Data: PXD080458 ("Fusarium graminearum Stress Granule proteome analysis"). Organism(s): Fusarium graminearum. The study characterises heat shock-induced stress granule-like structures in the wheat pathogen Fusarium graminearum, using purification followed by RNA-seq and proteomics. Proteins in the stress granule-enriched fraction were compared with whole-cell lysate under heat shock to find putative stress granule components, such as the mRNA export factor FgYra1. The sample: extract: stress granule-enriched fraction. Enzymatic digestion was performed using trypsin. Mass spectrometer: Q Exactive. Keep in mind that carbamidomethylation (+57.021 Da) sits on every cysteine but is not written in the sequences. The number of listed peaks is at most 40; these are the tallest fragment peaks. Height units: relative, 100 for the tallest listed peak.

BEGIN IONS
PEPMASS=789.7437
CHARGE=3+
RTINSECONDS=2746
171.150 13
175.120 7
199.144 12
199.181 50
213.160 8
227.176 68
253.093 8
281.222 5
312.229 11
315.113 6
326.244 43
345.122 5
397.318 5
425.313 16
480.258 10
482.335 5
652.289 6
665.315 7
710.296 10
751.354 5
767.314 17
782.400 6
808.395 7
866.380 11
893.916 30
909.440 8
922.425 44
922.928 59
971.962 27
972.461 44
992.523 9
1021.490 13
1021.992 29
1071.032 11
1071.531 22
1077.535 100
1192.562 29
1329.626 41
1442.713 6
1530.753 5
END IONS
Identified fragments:
int VV-CO	171.150
y(1)	175.120
int VV	199.144
a(2)	199.181
int LV	213.160
b(2)	227.176
int HD	253.093
int LVV	312.229
int GPC	315.113
b(3)	326.244
int PCS	345.122
a(4)	397.318
b(4)	425.313
y(4)	480.258
y(12)(2+)	665.315
int PCSIHD	710.296
y(7)	808.395
y(16)(2+)	893.916
y(8)	909.440
y(17)(2+)	922.425
y(17)(2+) iso1	922.928
y(18)(2+)	971.962
y(18)(2+) iso1	972.461
y(19)(2+)	1021.490
y(19)(2+) iso1	1021.992
y(20)(2+)	1071.032
y(20)(2+) iso1	1071.531
y(10)	1077.535
y(11)	1192.562
y(12)	1329.626
y(13)	1442.713
Likeliest peptide: LLVVVGPCSIHDPATAQEYAAR
Probability correct: 99%
Runners-up: none close
Modified residues: only the fixed ones
Mass error: +1.7 ppm
Explained intensity: 92%
Cleavages seen: 13 of 21
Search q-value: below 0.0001
Observed mass: 2366.209 Da
Order not shown by the fragments: P7-S9, P13-A14, A16-E18, Y19-A21